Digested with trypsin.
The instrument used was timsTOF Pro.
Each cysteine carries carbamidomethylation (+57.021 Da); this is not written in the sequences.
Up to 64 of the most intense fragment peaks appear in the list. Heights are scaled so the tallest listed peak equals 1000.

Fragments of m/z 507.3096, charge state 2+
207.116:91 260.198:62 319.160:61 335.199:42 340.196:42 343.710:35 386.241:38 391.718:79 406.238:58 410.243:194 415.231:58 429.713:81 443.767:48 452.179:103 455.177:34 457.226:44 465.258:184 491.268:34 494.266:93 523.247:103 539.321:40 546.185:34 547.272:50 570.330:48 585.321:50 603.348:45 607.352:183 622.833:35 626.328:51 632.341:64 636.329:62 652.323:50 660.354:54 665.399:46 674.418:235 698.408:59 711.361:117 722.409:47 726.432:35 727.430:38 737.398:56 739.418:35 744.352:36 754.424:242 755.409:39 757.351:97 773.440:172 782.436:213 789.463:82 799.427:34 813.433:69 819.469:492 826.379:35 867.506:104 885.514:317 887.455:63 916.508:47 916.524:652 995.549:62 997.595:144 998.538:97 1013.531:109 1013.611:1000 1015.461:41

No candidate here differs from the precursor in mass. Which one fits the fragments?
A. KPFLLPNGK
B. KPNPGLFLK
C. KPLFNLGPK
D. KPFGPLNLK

Choose B, KPNPGLFLK. Matching b and y ions: 3 for A, 8 for B, 2 for C and 4 for D.

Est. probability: 0.99
Marked peaks: 260.198: y2, 674.418: y6, 885.514: y8, 340.196: b3, 494.266: b5, 607.352: b6, 754.424: b7, 867.506: b8, 737.398: b7-NH3, 1013.611: prec